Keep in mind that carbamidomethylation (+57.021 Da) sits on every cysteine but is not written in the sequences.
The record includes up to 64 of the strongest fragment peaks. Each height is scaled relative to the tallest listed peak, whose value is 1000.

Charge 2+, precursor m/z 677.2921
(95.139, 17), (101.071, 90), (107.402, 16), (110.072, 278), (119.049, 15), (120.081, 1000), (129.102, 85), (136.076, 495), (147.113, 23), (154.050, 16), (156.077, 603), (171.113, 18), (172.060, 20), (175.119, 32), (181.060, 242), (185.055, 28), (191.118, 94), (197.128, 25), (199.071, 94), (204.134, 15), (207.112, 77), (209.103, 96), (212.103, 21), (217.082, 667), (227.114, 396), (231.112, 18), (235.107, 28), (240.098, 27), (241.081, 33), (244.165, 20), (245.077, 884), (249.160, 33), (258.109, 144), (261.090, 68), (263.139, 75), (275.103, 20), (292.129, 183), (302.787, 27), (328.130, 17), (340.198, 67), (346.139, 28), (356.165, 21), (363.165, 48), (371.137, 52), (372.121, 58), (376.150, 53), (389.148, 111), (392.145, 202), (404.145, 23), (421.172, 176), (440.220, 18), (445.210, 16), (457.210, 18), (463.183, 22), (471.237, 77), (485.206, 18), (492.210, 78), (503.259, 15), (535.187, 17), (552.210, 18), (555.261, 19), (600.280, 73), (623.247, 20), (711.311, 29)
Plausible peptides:
- DEFAYQEMIAH: 99%
Elemental formula: C60H84N14O20S
Explained intensity: 82%
Precursor neutral mass: 1352.570 Da
Specificity: one end was not made by the enzyme
Residues the ladder does not order: D1-E2, Y5-Q6
Explained peaks: 120.08 -> immonium F | 245.08 -> b2 | 217.08 -> a2 | 156.08 -> y1 | 136.08 -> immonium Y | 227.11 -> y2 | 110.07 -> immonium H | 392.15 -> b3 | 292.13 -> internal YQ | 421.17 -> internal YQE | 258.11 -> internal QE | 389.15 -> internal QEM | 209.10 -> y2-H2O | 101.07 -> immonium Q | 492.21 -> internal AYQE | 207.11 -> internal AY-CO | 471.24 -> y4 | 600.28 -> y5 | 261.09 -> internal EM | 340.20 -> y3 | 371.14 -> internal QEM-H2O | 363.17 -> internal AYQ | 711.31 -> y6-NH3 | 235.11 -> internal AY | 240.10 -> internal QE-H2O | 463.18 -> b4 | 555.26 -> y9^2+ | 552.21 -> internal YQEM | 445.21 -> internal EMIA

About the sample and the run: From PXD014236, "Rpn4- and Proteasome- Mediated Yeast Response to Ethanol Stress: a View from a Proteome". The sample analysed here came from Saccharomyces cerevisiae. The sample: medium: YPD. Digest: trypsin. Acquisition was done on Q Exactive HF.